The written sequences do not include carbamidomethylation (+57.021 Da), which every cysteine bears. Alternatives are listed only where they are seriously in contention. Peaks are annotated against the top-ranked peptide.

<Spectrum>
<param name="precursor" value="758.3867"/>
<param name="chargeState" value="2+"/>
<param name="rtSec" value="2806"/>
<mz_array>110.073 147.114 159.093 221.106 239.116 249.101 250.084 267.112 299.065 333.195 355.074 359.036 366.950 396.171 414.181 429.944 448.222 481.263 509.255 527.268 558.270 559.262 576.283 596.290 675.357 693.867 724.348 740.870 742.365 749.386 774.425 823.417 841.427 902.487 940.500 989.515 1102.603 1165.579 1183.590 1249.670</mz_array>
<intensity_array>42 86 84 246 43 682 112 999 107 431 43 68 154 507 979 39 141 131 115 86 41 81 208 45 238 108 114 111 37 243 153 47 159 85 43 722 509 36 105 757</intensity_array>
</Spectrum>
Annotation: 110.073 = H immonium, 147.114 = y1+, 159.093 = W immonium, 239.116 = a2+, 249.101 = b2-H2O+, 267.112 = b2+, 333.195 = y2+, 396.171 = b3-H2O+, 414.181 = b3+, 448.222 = y3+, 509.255 = b4-H2O+, 527.268 = b4+, 558.270 = y4-H2O+, 559.262 = y4-NH3+, 576.283 = y4+, 596.290 = b5-H2O+, 675.357 = y5+, 693.867 = y11++, 724.348 = b6-H2O+, 742.365 = b6+, 749.386 = p-H2O++, 774.425 = y6+, 823.417 = b7-H2O+, 841.427 = b7+, 902.487 = y7+, 940.500 = b8+, 989.515 = y8+, 1102.603 = y9+, 1165.579 = b10-H2O+, 1183.590 = b10+, 1249.670 = y10+
Peptide call: EHFISQVVQDWK
ID confidence: very strong, 99%
Mods: none
Chemical formula: C70H102N18O20
Calculated monoisotopic mass: 1514.7518 Da
Precursor error: +4.7 ppm
Matched intensity: 89%
Bonds covered: 11 of 11
Protein match: Neuronal acetylcholine receptor subunit beta-3 (CHRNB3, Q05901)
Protein positions: 409-420
Neutral mass: 1514.759 Da

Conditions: Species: Homo sapiens. Proteolysis was carried out with trypsin. Fragmentation: HCD.